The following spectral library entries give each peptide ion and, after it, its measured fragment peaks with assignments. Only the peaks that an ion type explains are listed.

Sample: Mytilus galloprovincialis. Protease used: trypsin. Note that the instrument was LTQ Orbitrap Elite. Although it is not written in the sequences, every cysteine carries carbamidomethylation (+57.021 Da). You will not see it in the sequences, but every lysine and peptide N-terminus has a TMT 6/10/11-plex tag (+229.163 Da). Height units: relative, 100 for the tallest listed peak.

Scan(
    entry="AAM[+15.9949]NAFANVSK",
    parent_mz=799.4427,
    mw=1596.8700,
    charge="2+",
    data=[
    (120.080,6,"imm F"),
    (230.170,100,"whole tag"),
    (273.212,18,"a(1)"),
    (301.207,33,"b(1)"),
    (344.249,11,"a(2)"),
    (372.243,33,"b(2)"),
    (376.275,21,"y(1)"),
    (463.307,21,"y(2)"),
    (562.373,6,"y(3)"),
    (676.361,12,"a(5)"),
    (676.417,8,"y(4)"),
    (704.360,21,"b(5)"),
    (747.451,10,"y(5)"),
    (823.431,13,"a(6)"),
    (851.428,13,"b(6)"),
    (894.517,7,"y(6)"),
    (922.461,12,"b(7)"),
    (1036.511,14,"b(8)")
]
)
Certainty: secure

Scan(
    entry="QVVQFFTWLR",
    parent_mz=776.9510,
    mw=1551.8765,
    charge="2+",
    data=[
    (120.081,60,"imm F"),
    (175.120,73,"y(1)"),
    (230.171,100,"whole tag"),
    (271.179,17,"y(2)-NH3"),
    (327.206,15,"internal VVQ"),
    (330.237,37,"a(1)"),
    (358.231,87,"b(1)"),
    (457.260,13,"y(3)-NH3"),
    (457.299,52,"b(2)"),
    (474.285,12,"y(3)"),
    (556.369,44,"b(3)"),
    (684.428,74,"b(4)"),
    (831.497,28,"b(5)"),
    (997.533,16,"y(7)"),
    (1096.593,19,"y(8)")
]
)
Certainty: secure